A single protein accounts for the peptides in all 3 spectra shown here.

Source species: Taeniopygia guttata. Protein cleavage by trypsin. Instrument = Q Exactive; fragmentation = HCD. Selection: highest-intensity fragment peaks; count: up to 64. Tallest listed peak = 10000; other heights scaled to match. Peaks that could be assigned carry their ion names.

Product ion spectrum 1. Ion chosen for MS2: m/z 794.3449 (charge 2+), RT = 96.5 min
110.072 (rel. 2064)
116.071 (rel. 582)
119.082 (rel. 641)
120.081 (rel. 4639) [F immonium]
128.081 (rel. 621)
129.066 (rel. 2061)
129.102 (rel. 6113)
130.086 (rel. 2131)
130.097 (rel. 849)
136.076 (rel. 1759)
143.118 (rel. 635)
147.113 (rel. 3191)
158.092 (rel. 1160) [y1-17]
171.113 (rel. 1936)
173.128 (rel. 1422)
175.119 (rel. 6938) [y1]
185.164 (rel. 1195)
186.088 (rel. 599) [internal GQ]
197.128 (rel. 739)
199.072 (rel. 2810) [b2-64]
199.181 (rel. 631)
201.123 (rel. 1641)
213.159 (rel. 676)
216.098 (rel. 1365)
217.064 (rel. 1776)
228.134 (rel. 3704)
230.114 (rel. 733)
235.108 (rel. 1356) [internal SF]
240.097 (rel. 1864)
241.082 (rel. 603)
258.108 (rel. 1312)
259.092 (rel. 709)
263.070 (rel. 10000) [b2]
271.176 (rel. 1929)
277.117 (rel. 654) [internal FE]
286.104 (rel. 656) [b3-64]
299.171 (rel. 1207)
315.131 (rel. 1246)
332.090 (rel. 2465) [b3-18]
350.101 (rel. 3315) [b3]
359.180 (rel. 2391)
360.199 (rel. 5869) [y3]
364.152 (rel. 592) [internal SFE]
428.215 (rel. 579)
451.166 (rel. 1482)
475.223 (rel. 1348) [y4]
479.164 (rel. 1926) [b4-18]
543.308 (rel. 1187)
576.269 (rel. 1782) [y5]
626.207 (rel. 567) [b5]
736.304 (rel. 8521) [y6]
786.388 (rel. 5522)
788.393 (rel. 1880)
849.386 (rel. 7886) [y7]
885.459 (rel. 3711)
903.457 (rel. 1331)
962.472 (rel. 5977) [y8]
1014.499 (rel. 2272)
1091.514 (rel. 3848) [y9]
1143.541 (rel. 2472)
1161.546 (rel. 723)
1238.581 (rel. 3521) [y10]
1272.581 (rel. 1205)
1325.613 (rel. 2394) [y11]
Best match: M(ox)DSFELLC(cam)TDGQR, probability 99%

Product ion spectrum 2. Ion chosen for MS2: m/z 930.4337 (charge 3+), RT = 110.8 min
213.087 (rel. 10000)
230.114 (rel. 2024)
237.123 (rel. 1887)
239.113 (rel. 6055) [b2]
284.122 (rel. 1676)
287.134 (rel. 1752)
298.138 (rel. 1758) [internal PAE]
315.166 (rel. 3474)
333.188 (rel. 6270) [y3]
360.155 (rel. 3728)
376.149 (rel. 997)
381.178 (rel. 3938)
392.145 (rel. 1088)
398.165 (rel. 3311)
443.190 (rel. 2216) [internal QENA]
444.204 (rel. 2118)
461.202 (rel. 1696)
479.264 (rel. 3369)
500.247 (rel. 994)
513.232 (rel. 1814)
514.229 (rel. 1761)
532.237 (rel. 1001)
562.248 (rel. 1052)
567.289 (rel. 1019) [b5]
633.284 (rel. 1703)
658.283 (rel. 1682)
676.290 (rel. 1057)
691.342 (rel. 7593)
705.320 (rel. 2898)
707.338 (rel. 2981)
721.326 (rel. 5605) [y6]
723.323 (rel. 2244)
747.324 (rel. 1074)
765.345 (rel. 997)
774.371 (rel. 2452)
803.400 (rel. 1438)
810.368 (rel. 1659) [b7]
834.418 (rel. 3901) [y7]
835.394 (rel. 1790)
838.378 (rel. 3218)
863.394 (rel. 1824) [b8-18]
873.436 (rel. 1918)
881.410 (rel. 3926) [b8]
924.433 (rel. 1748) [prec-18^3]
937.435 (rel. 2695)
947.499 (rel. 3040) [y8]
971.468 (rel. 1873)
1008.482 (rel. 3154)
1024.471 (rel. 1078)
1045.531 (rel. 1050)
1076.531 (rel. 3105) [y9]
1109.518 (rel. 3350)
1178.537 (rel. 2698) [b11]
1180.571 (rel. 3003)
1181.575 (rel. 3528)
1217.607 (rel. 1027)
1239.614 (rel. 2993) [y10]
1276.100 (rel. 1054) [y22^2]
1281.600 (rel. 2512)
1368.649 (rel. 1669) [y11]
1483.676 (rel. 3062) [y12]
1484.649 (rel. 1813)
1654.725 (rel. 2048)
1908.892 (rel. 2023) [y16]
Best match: HTTVQENAPAEKDEYELLC(cam)LDGTR, probability 90%

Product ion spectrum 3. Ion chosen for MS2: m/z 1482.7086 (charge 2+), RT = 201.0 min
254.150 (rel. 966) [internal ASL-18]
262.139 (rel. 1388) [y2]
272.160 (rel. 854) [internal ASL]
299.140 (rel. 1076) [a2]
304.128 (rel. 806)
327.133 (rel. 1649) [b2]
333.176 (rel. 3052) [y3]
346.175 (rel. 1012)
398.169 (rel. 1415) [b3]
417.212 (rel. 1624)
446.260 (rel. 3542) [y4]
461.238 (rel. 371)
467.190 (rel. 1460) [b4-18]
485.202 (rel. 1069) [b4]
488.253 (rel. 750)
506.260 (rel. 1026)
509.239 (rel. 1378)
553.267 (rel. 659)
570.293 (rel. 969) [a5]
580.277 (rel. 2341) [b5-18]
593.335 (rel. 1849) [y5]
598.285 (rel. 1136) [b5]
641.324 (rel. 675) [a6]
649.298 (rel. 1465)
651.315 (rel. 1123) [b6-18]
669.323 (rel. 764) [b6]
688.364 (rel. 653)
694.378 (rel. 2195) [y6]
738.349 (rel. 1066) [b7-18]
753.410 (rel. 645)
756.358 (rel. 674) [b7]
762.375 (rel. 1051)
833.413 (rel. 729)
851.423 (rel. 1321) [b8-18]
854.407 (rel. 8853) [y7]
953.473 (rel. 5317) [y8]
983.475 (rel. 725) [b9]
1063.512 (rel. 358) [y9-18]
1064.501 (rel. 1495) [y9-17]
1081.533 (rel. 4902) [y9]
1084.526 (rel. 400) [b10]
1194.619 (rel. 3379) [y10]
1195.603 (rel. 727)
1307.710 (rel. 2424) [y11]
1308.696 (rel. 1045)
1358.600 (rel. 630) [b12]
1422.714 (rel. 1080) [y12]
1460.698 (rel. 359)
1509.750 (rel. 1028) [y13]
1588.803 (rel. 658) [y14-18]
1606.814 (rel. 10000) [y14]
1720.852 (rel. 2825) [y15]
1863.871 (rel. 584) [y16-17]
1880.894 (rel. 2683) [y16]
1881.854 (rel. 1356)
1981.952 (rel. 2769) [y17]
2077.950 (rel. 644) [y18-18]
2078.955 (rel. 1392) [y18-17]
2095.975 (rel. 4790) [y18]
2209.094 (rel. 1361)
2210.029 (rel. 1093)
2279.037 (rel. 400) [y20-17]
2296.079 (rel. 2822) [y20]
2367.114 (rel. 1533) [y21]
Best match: YYASLASLNTC(cam)NPSDLLQVC(cam)TFLADK, probability 99%

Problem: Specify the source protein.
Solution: Ovotransferrin (TF, H0Z885).

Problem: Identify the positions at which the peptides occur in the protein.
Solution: HTTVQENAPAEKDEYELLCLDGTR (229-252), MDSFELLCTDGQR (582-594), YYASLASLNTCNPSDLLQVCTFLADK (680-705).

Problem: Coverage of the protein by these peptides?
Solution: The covered part amounts to 63 of 705 residues (9%).